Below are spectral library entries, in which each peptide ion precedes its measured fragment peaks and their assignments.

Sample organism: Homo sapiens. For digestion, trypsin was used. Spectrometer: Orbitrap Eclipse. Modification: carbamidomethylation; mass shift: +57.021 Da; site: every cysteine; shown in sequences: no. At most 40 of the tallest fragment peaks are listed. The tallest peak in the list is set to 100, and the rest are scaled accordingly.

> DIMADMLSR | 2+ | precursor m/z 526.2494
86.10	41	immonium L/I
97.34	8	?
104.05	11	immonium M
120.08	11	?
129.10	8	?
155.12	17	?
166.09	68	?
175.12	13	y1
181.47	11	?
181.52	22	?
183.11	11	?
201.12	100	a2
203.12	23	?
217.13	19	?
229.12	37	b2
230.08	12	?
245.13	17	y2-NH3
247.11	15	?
379.24	8	?
411.23	36	?
415.24	12	?
420.22	12	?
506.28	16	y4
535.25	16	?
540.17	10	?
546.28	20	?
567.31	9	?
577.34	11	?
606.28	14	?
621.30	28	y5
659.36	13	?
692.34	52	y6
693.33	51	?
724.41	15	?
757.46	8	?
805.46	75	?
821.46	29	?
822.45	17	?
823.38	81	y7
937.47	9	?
Estimated probability: 99%

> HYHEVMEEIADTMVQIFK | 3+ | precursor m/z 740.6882
120.08	15	immonium F
136.07	12	immonium Y
147.11	8	y1
167.05	23	?
181.51	70	?
229.15	16	?
239.10	13	?
251.10	8	?
259.09	8	int EE
284.12	9	b4^2
294.18	9	y2
299.06	100	?
333.65	13	b5^2
355.07	21	?
359.03	51	?
407.26	10	y3
415.04	37	?
420.18	9	b3-H2O
429.09	12	?
463.70	36	b7^2
528.22	76	b8^2
535.32	7	y4
567.23	11	b4
584.76	18	b9^2
634.39	16	y5
666.30	20	b5
746.41	8	?
765.43	13	y6
797.34	12	b6
866.48	16	y7
926.39	12	b7
966.45	9	?
978.46	15	?
981.51	49	y8
1052.55	56	y9
1055.42	59	b8
1057.41	8	?
1165.63	9	y10
1168.52	8	b9
1415.68	9	?
Estimated probability: 99%

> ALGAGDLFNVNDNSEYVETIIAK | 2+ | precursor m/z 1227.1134
107.26	8	?
129.10	8	y1-H2O
136.84	8	?
181.47	14	?
181.48	100	?
218.15	26	y2
242.15	20	b3
301.11	18	int GAGD
313.18	12	b4
331.23	20	y3
396.19	14	?
414.20	16	?
467.23	26	b6-H2O
485.24	20	b6
517.85	9	?
545.37	31	y5
674.41	21	y6
675.42	11	?
687.50	9	?
773.48	11	y7
927.47	9	?
936.55	21	y8
958.50	19	b10
1034.43	11	?
1064.69	10	?
1152.60	12	y10
1266.65	15	y11
1278.51	9	?
1381.68	19	y12
1462.73	11	?
1478.71	16	y13-NH3
1495.73	60	y13
1594.80	23	y14
1708.84	46	y15
1855.92	23	y16
1857.90	14	?
1888.77	11	?
Estimated probability: 99%